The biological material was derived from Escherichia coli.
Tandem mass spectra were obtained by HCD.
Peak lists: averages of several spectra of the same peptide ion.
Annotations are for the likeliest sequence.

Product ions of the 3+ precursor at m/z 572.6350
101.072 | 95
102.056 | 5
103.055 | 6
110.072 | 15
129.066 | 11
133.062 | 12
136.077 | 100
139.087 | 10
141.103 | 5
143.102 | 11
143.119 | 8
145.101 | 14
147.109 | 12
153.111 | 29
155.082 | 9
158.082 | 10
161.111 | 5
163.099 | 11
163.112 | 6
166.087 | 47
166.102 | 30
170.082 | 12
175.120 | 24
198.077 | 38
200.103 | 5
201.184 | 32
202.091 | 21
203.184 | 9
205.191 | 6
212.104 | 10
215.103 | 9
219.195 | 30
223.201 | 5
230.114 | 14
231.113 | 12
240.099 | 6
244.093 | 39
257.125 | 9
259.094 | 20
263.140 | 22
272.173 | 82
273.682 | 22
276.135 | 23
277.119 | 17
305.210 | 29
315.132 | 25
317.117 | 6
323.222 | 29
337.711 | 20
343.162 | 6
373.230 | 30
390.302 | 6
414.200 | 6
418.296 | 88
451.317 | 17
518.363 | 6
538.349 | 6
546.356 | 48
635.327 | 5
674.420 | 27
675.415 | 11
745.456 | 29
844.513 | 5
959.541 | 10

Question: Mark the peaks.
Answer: {"101.072": "Q immonium", "136.077": "Y immonium", "166.087": "y(1)", "276.135": "y(2)-H2O", "277.119": "y(2)-NH3", "305.210": "intact tag", "315.132": "internal DQA", "343.162": "internal VDQ", "390.302": "a(1)", "414.200": "internal QAVD", "418.296": "b(1)", "518.363": "a(2)", "546.356": "b(2)", "674.420": "b(3)", "675.415": "b(3) iso1", "745.456": "b(4)", "844.513": "b(5)", "959.541": "b(6)"}

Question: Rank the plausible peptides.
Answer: [+304.2054]-LQQAVDQAYTQF
Estimated probability: 99%
Runners-up: nothing close

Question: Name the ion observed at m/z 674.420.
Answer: m/z 674.420 is labelled b(3), which refers to the first 3 residues (LQQ), charge 1+.

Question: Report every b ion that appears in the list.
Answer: b1, b2, b3, b4, b5 and b6.